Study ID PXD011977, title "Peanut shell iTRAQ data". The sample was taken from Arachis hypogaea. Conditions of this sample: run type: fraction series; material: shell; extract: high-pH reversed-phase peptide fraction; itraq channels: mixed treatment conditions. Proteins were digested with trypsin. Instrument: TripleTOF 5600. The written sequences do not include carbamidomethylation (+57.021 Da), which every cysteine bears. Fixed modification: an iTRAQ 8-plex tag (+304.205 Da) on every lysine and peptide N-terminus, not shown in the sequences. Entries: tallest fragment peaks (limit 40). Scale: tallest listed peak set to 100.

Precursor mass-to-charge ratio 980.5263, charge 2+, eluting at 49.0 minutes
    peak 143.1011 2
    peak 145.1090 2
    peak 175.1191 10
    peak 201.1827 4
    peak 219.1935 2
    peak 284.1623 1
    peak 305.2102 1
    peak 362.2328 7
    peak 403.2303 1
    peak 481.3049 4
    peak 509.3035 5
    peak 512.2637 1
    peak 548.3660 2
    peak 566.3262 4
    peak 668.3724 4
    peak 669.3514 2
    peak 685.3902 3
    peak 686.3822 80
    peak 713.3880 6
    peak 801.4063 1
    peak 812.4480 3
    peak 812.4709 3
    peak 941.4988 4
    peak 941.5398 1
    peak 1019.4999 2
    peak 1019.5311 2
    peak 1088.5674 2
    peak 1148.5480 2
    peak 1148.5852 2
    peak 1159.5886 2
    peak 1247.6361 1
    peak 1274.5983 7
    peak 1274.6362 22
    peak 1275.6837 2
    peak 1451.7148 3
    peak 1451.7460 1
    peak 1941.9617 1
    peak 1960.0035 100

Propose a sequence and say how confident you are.
GFGFVEFADPSVLDR
P(correct): 0.99

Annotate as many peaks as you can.
- 175.1191: y1+
- 284.1623: internal-PSV
- 305.2102: intact tag
- 362.2328: b1+
- 403.2303: y3+
- 481.3049: a2+
- 509.3035: b2+
- 566.3262: b3+
- 668.3724: y6-H2O+
- 669.3514: y6-NH3+
- 686.3822: y6+
- 713.3880: b4+
- 801.4063: y7+
- 812.4709: b5+
- 941.4988: b6+
- 1019.5311: y9+
- 1088.5674: b7+
- 1148.5480: y10+
- 1159.5886: b8+
- 1247.6361: y11+
- 1274.6362: b9+
- 1451.7148: y13+
- 1960.0035: precursor+

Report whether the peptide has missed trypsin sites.
No.

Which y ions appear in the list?
y1, y3, y6, y7, y9, y10, y11 and y13.